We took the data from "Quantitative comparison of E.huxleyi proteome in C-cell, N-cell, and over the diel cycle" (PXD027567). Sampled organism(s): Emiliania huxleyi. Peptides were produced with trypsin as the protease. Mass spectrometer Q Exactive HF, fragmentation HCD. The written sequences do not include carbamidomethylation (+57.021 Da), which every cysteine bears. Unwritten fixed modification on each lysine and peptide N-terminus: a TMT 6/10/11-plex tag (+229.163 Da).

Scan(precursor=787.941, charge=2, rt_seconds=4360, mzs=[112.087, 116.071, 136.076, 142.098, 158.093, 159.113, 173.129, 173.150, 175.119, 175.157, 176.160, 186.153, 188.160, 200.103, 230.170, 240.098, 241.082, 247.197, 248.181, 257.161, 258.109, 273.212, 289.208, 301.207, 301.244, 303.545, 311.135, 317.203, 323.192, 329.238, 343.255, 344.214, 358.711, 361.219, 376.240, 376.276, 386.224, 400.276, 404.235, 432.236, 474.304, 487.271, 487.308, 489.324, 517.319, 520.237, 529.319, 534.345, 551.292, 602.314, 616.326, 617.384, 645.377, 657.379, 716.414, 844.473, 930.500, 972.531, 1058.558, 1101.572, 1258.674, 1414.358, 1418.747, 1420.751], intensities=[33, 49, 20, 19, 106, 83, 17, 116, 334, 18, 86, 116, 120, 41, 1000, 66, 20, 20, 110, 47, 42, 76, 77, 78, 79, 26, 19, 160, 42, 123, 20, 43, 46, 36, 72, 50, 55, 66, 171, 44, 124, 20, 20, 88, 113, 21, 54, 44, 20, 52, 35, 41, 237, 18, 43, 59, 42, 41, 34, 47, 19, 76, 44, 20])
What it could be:
#1 SSLQAQQELSVR (99%)
Mods: only the fixed ones | Elemental formula: C63[13C]4H116N19[15N]O23 | Calculated mass: 1573.8627 Da | Intensity explained: 59% | Bond coverage: 10 of 11 | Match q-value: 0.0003
Ions assigned:
ion	m/z
y1	175.12
y3	361.22
y4	474.30
y8	930.50
y9	1058.56
y11	1258.67
b1	317.20
b2	404.24
b3	517.32
b4	645.38
b5	716.41
b6	844.47
b7	972.53
b8	1101.57
y1-NH3	158.09
y2-NH3	257.16
b2-H2O	386.22
a1	289.21
a2	376.24
a3	489.32
a4	617.38
Imm-R-NH3	112.09
cleaved tag	230.17